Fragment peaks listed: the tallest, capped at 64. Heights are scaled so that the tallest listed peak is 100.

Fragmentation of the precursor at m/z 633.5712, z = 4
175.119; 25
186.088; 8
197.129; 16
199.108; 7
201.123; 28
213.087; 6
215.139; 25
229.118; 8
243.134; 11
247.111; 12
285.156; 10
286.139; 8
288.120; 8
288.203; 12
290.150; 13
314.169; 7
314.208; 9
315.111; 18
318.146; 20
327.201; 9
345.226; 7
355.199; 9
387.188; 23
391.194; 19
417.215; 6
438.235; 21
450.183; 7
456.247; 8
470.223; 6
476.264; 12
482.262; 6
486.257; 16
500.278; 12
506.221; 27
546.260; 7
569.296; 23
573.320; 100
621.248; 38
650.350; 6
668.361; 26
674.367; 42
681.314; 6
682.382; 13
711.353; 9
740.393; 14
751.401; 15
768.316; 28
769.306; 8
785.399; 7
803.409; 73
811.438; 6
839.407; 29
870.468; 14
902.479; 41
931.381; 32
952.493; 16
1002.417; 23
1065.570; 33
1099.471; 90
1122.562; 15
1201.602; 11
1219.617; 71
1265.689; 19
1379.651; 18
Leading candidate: ELAPTGVTVNAVC[Carbamidomethyl]PGYVETPMAVR
Confidence: high
Monoisotopic mass: 2530.2560 Da; Matched intensity: 52%; Cleavages seen: 14 of 23; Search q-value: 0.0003; Neutral mass: 2530.256 Da; Stretches of unproven order: E1-L2, P4-G6, T8-V12, G15-Y16, A22-V23
Assigned peaks:
175.119 y1+
186.088 int(NA)
199.108 int(PT)
201.123 int(VT)
215.139 a2+
229.118 int(VE)
243.134 b2+
285.156 int(VNA)
314.169 b3+
315.111 int(C[Carbamidomethyl]PG)
318.146 int(PGY)
345.226 y3+
355.199 int(PTGV)
417.215 int(PGYV)
456.247 int(PTGVT)
476.264 y4+
546.260 int(PGYVE)
569.296 b6+
573.320 y5+
650.350 b7-H2O+
668.361 b7+
674.367 y6+
681.314 y12-H2O++
751.401 b8-H2O+
785.399 y7-H2O+
803.409 y7+
902.479 y8+
1122.562 y10+
1219.617 y11+
1379.651 y12+

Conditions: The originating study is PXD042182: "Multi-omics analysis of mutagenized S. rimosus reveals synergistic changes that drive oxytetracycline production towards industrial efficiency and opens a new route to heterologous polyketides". Sample: Streptomyces rimosus subsp. rimosus. Recorded for this sample: material: cells. Digestion was done with trypsin. Measurements were performed with Q Exactive HF as the instrument. Fragment peaks have been charge-reduced to 1+ wherever their charge could be determined.